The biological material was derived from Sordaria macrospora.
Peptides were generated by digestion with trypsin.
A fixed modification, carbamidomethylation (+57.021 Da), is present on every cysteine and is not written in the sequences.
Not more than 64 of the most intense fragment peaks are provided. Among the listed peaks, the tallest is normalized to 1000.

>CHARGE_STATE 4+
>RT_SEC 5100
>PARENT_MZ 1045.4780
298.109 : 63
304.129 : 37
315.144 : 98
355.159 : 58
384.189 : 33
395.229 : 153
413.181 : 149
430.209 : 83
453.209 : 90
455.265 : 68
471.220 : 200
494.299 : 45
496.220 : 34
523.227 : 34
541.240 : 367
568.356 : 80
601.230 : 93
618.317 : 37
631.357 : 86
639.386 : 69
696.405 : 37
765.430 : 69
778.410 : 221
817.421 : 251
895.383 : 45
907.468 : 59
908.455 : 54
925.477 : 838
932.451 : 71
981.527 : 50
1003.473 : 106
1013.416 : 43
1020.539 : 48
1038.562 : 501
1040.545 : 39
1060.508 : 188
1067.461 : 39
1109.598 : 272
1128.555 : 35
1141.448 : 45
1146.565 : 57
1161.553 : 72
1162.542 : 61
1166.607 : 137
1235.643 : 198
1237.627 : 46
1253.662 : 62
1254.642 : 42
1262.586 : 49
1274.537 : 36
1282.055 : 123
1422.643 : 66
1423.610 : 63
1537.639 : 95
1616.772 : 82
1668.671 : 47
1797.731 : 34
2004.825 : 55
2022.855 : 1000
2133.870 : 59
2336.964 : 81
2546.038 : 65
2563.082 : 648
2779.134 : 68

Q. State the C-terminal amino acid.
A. Lysine, symbol K.

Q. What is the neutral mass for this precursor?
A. 4177.883 Da, the result of (m/z minus 1.00728) times 4.

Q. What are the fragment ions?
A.
315.144 int. WQ
355.159 int. PQE
384.189 int. PGTQ
395.229 y3
413.181 int. PEW
453.209 b5-H2O
455.265 int. PPLF
471.220 b5
494.299 y4
541.240 int. PEWQ
601.230 int. PQEMD
631.357 y5
639.386 int. PPLFIA
778.410 b8
817.421 y7
907.468 b9-H2O
908.455 b9-NH3
925.477 b9
932.451 y8
1003.473 y9
1020.539 b10-H2O
1038.562 b10
1060.508 y10
1067.461 y19-NH3^2+
1109.598 b11
1161.553 y11
1166.607 b12
1235.643 b13-H2O
1253.662 b13
1262.586 y12
1282.055 y22^2+
1422.643 y13
1537.639 y14
1616.772 b16
1668.671 y15
1797.731 y16
2004.825 y18-H2O
2022.855 y18
2133.870 y19-NH3
2336.964 y20
2546.038 y22-NH3
2563.082 y22
2779.134 y24

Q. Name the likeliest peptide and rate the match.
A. SPGTQPPLFIAGSFSEPEWQPQEMDCTTGADGEHVFTK
Estimated confidence: very strong, 99%
Alternatives: none found

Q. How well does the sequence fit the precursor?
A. The computed m/z is 1045.4741; the error is therefore +3.7 ppm.